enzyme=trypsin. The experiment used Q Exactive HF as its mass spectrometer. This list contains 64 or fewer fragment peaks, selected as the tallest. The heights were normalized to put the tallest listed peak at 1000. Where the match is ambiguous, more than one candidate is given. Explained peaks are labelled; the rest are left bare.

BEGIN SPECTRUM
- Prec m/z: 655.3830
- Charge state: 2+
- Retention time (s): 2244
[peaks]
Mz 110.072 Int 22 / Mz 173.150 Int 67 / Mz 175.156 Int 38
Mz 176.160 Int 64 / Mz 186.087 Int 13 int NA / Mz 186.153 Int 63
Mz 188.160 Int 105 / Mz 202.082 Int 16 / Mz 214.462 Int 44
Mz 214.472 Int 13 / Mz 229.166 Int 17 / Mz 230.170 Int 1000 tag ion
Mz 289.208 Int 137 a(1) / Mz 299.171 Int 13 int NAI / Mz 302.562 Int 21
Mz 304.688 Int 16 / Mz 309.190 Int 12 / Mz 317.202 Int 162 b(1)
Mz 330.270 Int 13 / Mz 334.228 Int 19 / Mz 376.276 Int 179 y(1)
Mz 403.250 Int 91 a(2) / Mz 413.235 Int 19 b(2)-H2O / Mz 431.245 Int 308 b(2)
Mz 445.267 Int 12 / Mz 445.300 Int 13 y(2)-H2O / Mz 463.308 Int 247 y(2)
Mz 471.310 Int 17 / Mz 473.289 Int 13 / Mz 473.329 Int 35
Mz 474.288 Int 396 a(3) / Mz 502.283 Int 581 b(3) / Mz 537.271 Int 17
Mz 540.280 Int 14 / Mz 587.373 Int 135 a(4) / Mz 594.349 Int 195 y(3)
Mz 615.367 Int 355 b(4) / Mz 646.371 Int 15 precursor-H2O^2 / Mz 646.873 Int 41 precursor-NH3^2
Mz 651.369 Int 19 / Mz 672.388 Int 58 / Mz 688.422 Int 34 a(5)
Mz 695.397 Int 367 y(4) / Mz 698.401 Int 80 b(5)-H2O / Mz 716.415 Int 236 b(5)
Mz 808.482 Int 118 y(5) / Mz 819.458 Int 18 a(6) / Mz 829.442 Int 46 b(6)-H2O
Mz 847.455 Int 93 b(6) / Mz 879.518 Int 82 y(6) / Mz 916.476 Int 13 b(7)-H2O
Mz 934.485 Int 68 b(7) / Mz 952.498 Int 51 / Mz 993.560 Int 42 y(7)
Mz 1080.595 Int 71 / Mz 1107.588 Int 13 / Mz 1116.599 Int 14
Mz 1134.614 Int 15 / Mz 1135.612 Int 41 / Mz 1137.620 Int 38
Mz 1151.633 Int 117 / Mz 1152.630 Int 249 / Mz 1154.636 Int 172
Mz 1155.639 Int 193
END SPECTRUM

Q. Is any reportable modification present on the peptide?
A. Yes, this peptide has a TMT 6/10/11-plex tag on the N-terminus and a TMT 6/10/11-plex tag on K8.

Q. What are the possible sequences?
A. [TMT6plex]-SNAITMSK[TMT6plex]
ID confidence: almost certain, 99%
Also possible: none